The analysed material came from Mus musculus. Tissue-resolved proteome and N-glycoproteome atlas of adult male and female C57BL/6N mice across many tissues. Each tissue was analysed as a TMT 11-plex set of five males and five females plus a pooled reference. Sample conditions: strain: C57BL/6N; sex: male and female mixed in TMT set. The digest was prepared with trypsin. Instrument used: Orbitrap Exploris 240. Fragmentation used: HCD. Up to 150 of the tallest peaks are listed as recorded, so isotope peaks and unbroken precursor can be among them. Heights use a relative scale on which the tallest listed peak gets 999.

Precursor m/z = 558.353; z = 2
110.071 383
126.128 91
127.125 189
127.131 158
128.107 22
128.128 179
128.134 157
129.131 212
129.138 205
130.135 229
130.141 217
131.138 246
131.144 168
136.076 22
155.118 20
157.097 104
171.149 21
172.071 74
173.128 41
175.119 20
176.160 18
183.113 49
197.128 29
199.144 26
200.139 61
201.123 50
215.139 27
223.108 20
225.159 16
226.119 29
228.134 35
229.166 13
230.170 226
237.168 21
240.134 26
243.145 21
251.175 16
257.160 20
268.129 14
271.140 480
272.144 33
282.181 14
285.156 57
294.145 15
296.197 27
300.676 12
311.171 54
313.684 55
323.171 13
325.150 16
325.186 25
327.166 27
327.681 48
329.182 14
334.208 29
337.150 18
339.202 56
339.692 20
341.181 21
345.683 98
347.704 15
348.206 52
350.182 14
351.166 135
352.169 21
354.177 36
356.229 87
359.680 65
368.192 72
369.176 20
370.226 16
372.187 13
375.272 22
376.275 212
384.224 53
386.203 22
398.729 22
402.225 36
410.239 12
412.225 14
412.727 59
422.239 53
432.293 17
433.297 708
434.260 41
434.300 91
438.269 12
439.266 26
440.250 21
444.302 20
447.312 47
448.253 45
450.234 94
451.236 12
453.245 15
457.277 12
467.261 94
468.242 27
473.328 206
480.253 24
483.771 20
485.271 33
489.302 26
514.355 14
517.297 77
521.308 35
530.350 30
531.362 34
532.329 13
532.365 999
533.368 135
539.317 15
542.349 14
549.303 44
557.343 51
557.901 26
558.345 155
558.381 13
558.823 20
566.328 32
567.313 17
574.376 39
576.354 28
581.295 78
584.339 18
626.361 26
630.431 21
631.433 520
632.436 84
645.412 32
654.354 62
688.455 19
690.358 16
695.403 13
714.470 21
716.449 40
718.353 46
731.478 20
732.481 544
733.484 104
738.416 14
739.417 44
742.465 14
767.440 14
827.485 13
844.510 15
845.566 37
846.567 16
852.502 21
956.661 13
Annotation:
m/z 376.275: y1 +K(+229.16)
m/z 433.297: y2 +G
m/z 532.365: y3 +V
m/z 631.433: y4 +V
m/z 732.481: y5 +T
m/z 845.566: y6 +L
m/z 157.097: b2 +VG
m/z 271.140: b3 +N
m/z 384.224: b4 +L
m/z 485.271: b5 +T
m/z 584.339: b6 +V
m/z 514.355: y3-H2O
m/z 714.470: y5-H2O
m/z 467.261: b5-H2O
m/z 468.242: b5-NH3
m/z 566.328: b6-H2O
m/z 567.313: b6-NH3
m/z 243.145: a3
m/z 356.229: a4
m/z 457.277: a5
m/z 171.149: internal VV-CO
m/z 172.071: internal GN
m/z 173.128: internal TV-CO
m/z 183.113: internal TV-H2O
m/z 197.128: internal LT-H2O
m/z 199.144: internal VV
m/z 200.139: internal NL-CO
m/z 201.123: internal TV
m/z 215.139: internal LT
m/z 228.134: internal NL
m/z 285.156: internal GNL
m/z 311.171: internal NLT-H2O
m/z 329.182: internal NLT
m/z 386.203: internal GNLT
m/z 230.170: tag ion
m/z 126.128: reporter
m/z 127.125: reporter
m/z 127.131: reporter
m/z 128.128: reporter
m/z 128.134: reporter
m/z 129.131: reporter
m/z 129.138: reporter
m/z 130.135: reporter
m/z 130.141: reporter
m/z 131.138: reporter
m/z 131.144: reporter
m/z 272.144: b3 M+1
m/z 434.300: y2 M+1
m/z 533.368: y3 M+1
m/z 632.436: y4 M+1
m/z 733.484: y5 M+1
m/z 846.567: y6 M+1
Sequence: VGNLTVVGK(+229.16)
Confidence: 0.99
Competing matches: none close
Mods: a TMT 6/10/11-plex tag on K9 | Monoisotopic mass: 1114.6913 Da | Intensity explained: 67% | Bond coverage: 7 of 8